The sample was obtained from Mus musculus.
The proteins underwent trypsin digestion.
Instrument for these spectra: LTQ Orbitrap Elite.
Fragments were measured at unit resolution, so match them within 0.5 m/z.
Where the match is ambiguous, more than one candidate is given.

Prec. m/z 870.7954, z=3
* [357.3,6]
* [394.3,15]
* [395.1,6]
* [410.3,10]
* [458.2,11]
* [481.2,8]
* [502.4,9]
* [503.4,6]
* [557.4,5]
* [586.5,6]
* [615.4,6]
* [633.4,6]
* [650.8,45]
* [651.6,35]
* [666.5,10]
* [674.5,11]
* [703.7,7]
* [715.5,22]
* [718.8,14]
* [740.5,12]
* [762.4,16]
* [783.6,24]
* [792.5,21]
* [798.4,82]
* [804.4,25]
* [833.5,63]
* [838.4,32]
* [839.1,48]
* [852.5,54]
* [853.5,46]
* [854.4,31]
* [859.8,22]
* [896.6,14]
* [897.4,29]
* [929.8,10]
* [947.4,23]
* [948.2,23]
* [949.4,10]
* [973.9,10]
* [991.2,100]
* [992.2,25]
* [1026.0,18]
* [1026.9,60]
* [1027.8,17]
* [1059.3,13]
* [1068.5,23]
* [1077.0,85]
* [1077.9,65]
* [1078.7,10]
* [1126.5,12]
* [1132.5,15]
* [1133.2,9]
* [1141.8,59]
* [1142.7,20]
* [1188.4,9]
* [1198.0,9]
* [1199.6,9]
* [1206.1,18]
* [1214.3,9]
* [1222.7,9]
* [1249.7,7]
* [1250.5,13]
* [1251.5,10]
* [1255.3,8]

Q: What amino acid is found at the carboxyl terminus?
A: R (arginine).

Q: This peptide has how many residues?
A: Peptide length = 23 residues.

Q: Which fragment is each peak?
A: y5 = 674.5, y8++ +SEI = 502.4, y11++ +PLS = 650.8, y12++ +E = 715.5, y13++ +K[+8.0142] = 783.6, y15++ +VQ = 897.4, y16++ +T = 947.4, y17++ +S = 991.2, y18++ +A = 1026.9, y19++ +T = 1077.0, y20++ +E = 1141.8, y21++ +Q = 1206.1, y22+++ +S = 833.5, b4 = 458.2, y6++ or y3-NH3 = 394.3, b15++ or y21+++ = 804.4

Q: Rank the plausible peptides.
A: LSQETASTVQK[+8.0142]EPLSSEIPR[+10.0083]PER[+10.0083] - 0.99